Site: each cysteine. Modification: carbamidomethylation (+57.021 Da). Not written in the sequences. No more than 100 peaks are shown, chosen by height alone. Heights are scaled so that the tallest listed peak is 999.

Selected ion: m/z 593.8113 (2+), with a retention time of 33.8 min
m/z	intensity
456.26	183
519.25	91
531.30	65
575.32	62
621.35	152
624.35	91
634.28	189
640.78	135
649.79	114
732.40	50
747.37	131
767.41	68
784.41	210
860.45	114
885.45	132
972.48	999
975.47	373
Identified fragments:
- y5, 621.35
- y6, 784.41
- y7, 885.45
- y8, 972.48
Candidate sequences:
#1 TISTYIDAFR (90%)
Elemental formula: C54H83N13O17
Calculated mass: 1185.6030 Da
Explained intensity: 47%
Precursor neutral mass: 1185.608 Da

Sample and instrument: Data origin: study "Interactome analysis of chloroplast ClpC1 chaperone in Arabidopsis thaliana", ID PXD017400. The sample was prepared from Arabidopsis thaliana. Experimental condition: material: rosette leaf, StrepTactin affinity eluate. The protease here was trypsin. The measurements were made on Q Exactive.